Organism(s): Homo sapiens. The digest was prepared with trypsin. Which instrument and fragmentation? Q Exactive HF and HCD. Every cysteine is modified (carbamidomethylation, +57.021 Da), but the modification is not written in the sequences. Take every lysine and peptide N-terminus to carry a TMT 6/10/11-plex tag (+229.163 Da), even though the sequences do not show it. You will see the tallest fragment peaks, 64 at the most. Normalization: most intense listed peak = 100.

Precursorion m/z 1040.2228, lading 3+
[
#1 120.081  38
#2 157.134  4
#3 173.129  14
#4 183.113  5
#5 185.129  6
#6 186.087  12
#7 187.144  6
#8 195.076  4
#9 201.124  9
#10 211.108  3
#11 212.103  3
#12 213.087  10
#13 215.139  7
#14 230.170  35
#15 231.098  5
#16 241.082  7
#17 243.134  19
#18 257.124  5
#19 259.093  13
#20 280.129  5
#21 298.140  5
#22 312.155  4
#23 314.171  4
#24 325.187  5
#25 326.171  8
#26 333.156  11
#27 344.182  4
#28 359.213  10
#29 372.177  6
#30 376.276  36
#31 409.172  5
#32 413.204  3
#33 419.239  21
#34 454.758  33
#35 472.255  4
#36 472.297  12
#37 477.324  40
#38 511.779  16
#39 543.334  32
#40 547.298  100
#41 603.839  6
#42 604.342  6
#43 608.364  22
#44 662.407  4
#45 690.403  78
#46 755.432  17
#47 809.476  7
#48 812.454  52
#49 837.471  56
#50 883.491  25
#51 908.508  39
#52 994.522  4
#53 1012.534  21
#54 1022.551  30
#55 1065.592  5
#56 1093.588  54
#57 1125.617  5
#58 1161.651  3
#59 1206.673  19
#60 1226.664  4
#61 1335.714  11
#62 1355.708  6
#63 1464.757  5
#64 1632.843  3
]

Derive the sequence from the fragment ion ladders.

From precursor m/z 1040.2228 and charge 3+, the neutral mass comes to 3117.647 Da.

y ladder as read from the C-terminus, with water plus a proton (19.018) as the base:
y1 376.276: +357.258 = K(+229.16)
y2 477.324: +101.048 = T
y3 608.364: +131.040 = M
y4 755.432: +147.068 = F
y5 812.454: +57.022 = G
y6 883.491: +71.037 = A
y7 1012.534: +129.043 = E
y8 1125.617: +113.083 = L/I
y9 1226.664: +101.047 = T
y10 1355.708: +129.044 = E
Between the last y ion and the whole peptide (MH+): 1762.95 = an unread stretch

The b ladder begins at 1.007 (a proton) and is read from the N-terminus:
b1 359.213: +358.206 = E with the terminal +229.16
b2 472.297: +113.084 = L/I
b3 543.334: +71.037 = A
b4 690.403: +147.069 = F
b5 837.471: +147.068 = F
b6 908.508: +71.037 = A
b7 1022.551: +114.043 = N
b8 1093.588: +71.037 = A
b9 1206.673: +113.085 = L/I
b10 1335.714: +129.041 = E
b11 1464.757: +129.043 = E

Given the precursor mass, the b ion at 1464.757 and the y ion at 1355.708 break bonds that are 299.20 apart: an unread stretch

The steps fix ELAFFANALEE[gap 299.20]ETLEAGFMTK, where a mass stands for residues that they leave open. L stands for leucine or isoleucine, which have the same mass.

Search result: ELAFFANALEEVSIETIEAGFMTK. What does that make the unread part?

299.20: VSI, 299.185 by calculation
Calculated mass 3117.635 Da; observed 3117.647 Da.

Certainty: 99%
Annotated peaks:
mz,ion
376.276,y1+
477.324,y2+
608.364,y3+
755.432,y4+
812.454,y5+
883.491,y6+
1012.534,y7+
1125.617,y8+
1226.664,y9+
1355.708,y10+
359.213,b1+
472.297,b2+
543.334,b3+
690.403,b4+
837.471,b5+
908.508,b6+
1022.551,b7+
1093.588,b8+
1206.673,b9+
1335.714,b10+
1464.757,b11+
994.522,y7-H2O+
1632.843,b13-H2O+
662.407,a4+
809.476,a5+
1065.592,a8+
157.134,internal LA-CO
173.129,internal SI-CO
183.113,internal SI-H2O
185.129,internal LA
186.087,internal AN
187.144,internal TI-CO
201.124,internal SI
213.087,internal ET-H2O
215.139,internal TI
231.098,internal ET
241.082,internal EE-H2O
243.134,internal LE
257.124,internal ANA
259.093,internal EE
314.171,internal ALE
326.171,internal IET-H2O
333.156,internal FAN
344.182,internal IET
372.177,internal LEE
120.081,immonium F
230.170,cleaved tag